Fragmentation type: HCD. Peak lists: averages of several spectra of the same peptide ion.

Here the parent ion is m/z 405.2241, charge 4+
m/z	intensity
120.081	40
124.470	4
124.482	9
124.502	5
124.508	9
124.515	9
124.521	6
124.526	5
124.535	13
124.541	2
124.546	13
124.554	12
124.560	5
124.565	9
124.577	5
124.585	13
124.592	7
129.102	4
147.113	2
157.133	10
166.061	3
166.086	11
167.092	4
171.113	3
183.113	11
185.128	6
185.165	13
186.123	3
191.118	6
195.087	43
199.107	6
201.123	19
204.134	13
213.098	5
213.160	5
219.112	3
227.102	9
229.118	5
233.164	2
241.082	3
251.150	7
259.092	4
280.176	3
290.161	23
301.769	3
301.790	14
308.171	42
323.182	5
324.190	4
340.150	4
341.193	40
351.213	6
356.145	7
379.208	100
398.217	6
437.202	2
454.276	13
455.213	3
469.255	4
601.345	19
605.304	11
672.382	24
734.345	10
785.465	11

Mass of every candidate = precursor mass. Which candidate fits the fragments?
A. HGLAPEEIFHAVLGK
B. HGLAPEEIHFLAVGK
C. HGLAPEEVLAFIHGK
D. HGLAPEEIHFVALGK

C: HGLAPEEVLAFIHGK. b and y ions with a match: 7 for A, 7 for B, 12 for C and 7 for D.

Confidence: almost certain, 99%
Identified fragments: 120.081 immonium F, 129.102 y1-H2O, 147.113 y1, 157.133 internal LA-CO, 167.092 a2, 171.113 internal GL, 185.128 internal LA, 185.165 internal VL-CO, 186.123 y2-H2O, 191.118 internal AF-CO, 195.087 b2, 199.107 internal PE-CO, 201.123 internal EV-CO, 204.134 y2, 213.160 internal VL, 219.112 internal AF, 227.102 internal PE, 229.118 internal EV, 241.082 internal EE-H2O, 251.150 internal IH, 259.092 internal EE, 280.176 a3, 290.161 b3-H2O, 308.171 b3, 323.182 y3-H2O, 341.193 y3, 351.213 a4, 356.145 internal PEE, 379.208 b4, 398.217 internal FIH, 454.276 y4, 455.213 internal PEEV, 469.255 internal AFIH, 601.345 y5, 605.304 b6, 672.382 y6, 734.345 b7, 785.465 y7